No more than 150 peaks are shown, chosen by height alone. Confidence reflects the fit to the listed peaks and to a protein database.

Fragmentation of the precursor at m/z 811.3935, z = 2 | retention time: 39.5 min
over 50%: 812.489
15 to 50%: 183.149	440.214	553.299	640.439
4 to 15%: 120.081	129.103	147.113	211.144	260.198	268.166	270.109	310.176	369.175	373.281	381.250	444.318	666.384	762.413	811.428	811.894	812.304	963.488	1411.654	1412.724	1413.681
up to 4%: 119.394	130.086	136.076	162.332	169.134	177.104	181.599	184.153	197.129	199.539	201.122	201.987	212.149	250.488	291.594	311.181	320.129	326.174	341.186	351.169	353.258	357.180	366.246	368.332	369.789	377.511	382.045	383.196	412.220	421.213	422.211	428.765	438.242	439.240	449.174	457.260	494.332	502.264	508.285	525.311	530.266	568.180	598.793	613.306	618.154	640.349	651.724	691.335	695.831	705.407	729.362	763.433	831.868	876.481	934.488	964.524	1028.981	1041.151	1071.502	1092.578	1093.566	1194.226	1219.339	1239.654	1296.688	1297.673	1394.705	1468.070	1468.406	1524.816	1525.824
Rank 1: PLN(deam)GFESNGPGLQYK, 99%
PTMs: deamidation on N3; Elemental formula: C73H108N18O24; Theoretical neutral mass: 1620.7784 Da; Bonds covered: 10 of 14; From protein: Neuronal cell adhesion molecule (NRCAM, Q92823); Location: 769-783; Organism: Homo sapiens; Neutral mass: 1620.772 Da; Residues the ladder does not order: P1-L2, S7-N8, P10-L12
Assigned peaks: a2 183.149, y13 1411.654, b2 211.144, int. PGL 268.166, y1 147.113, y2 310.176, immonium F 120.081, y7 762.413, y9 963.488, y1-H2O 129.103, y6 705.407, y3 438.242, b3 326.174, b4 383.196, y1-NH3 130.086, immonium Y 136.076, a2 iso1 184.153, y3-NH3 421.213, b2 iso1 212.149, b5 530.266, y2 iso1 311.181, a5 502.264

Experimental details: Sample species: Homo sapiens. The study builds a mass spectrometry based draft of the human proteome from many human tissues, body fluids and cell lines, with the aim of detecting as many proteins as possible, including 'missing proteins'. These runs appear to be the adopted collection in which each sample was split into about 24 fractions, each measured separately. For digestion, trypsin was used. The spectra were recorded with HCD fragmentation.